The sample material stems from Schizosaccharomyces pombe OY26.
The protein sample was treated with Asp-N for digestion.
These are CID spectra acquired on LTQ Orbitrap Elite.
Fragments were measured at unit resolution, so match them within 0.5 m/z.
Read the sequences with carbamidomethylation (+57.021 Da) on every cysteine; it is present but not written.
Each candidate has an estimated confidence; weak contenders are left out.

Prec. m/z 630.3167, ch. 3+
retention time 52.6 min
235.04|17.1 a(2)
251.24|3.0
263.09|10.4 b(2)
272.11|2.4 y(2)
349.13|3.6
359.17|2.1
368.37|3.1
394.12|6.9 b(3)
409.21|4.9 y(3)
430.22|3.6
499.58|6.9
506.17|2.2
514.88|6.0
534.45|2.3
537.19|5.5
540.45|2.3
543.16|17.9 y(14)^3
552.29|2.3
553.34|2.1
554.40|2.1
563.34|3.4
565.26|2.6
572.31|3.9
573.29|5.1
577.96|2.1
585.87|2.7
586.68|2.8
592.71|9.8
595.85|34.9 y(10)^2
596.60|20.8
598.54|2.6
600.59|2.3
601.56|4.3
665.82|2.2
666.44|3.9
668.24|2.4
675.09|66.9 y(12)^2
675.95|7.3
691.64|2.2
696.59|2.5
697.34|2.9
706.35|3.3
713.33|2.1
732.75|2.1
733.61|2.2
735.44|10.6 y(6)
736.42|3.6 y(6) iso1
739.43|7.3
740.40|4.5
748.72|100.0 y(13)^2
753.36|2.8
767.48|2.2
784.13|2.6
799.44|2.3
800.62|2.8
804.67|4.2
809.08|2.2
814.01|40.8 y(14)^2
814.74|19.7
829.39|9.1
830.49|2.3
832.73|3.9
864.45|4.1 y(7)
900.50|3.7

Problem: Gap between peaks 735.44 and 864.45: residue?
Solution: Observed 129.01, residue mass 129.04, matched to glutamate (E).

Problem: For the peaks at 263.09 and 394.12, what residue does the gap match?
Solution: Observed 131.03, residue mass 131.04, matched to methionine (M).

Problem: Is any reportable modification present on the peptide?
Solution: Nope.

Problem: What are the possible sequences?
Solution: DFMFSAPTKEPTKHPR
Confidence: 0.99

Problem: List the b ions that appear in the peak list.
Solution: b2 and b3.

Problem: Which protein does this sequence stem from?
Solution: Dihydrofolate reductase (dfr1, P36591), residues 217 to 232.

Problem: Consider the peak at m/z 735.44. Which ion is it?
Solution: The ion at m/z 735.44 is y(6), corresponding to the last 6 residues (PTKHPR), charge 1+.

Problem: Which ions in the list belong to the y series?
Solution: y2, y3, y6, y7, y10, y12, y13 and y14.